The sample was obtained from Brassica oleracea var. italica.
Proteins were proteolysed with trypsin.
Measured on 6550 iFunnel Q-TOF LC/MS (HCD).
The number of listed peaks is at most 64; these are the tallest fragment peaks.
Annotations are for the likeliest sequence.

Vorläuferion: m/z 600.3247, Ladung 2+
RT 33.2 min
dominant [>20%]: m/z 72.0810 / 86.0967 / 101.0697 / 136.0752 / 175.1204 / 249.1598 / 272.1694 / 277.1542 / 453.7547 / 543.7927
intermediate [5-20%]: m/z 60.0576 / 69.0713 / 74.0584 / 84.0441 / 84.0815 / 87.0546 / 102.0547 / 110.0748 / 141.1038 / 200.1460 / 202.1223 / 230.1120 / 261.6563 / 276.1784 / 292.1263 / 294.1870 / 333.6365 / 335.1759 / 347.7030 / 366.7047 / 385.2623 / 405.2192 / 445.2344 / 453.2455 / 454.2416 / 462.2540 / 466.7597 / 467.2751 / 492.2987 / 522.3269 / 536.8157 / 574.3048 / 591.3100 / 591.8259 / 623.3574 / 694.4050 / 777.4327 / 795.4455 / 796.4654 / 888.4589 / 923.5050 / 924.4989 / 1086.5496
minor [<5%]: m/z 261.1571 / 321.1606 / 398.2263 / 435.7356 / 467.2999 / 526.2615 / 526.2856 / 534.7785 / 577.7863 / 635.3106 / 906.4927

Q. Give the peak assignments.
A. 175.1204 y1 +R | 272.1694 y2 +P | 385.2623 y3 +L | 623.3574 y5 +TH | 694.4050 y6 +A | 347.7030 y6^2 | 795.4455 y7 +T | 398.2263 y7^2 | 923.5050 y8 +Q | 462.2540 y8^2 | 1086.5496 y9 +Y | 543.7927 y9^2 | 277.1542 b2 +IY | 405.2192 b3 +Q | 777.4327 y7-H2O | 906.4927 y8-NH3 | 453.2455 y8-H2O^2 | 534.7785 y9-H2O^2 | 249.1598 a2 | 591.8259 precursor-NH3^2 | 230.1120 int. QT | 292.1263 int. YQ | 84.0441 Imm-Q-NH3 | 86.0967 Imm-L/I | 101.0697 Imm-Q | 136.0752 Imm-Y

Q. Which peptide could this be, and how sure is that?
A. {"IYQTATHLPR": "99%"}

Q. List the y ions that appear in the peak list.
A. y1, y2, y3, y5, y6, y7, y8 and y9.

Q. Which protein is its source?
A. Bifunctional inhibitor/plant lipid transfer protein/seed storage helical domain-containing protein (BOLC3T13500H, A0A3P6A066), residues 155 to 164 (not unique: other genes encoding it, 2).